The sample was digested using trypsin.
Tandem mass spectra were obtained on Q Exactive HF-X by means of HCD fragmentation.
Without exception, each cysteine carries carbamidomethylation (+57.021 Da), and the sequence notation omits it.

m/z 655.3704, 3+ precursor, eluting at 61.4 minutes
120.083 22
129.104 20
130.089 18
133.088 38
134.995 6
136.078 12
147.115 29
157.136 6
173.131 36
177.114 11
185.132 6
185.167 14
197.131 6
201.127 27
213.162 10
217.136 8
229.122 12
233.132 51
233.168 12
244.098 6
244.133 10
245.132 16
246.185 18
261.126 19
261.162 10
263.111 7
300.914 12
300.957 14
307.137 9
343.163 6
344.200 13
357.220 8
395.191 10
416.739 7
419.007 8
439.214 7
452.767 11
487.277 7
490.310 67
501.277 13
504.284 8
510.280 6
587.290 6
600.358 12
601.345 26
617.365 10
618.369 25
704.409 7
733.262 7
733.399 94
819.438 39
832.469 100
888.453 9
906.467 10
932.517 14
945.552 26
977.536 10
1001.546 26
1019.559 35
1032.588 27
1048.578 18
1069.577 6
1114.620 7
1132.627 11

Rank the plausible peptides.
LN[Deamidated]KFLSDISLVDQPFVK
How sure: 98%

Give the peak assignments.
832.47 [y7], 733.40 [y6], 490.31 [y4], 819.44 [b7], 1019.56 [b9], 147.12 [y1], 201.13 [a2], 1032.59 [y9], 1001.55 [b9-18], 601.35 [y5-17], 945.55 [y8], 618.37 [y5], 120.08 [imm F], 129.10 [y1-18], 246.19 [y2], 130.09 [y1-17], 245.13 [internal PF], 185.17 [internal LV-28], 932.52 [b8], 501.28 [b9-18^2], 344.20 [b6-17^2], 233.17 [internal FL-28], 600.36 [b5-17], 229.12 [b2], 1132.63 [b10], 261.16 [internal FL], 244.13 [b4-17^2], 617.37 [b5], 213.16 [internal LV], 504.28 [b4], 217.14 [internal PF-28], 357.22 [b3], 704.41 [b6], 1114.62 [b10-18], 416.74 [y7^2], 510.28 [b9^2], 197.13 [y3^2], 244.10 [internal DQ]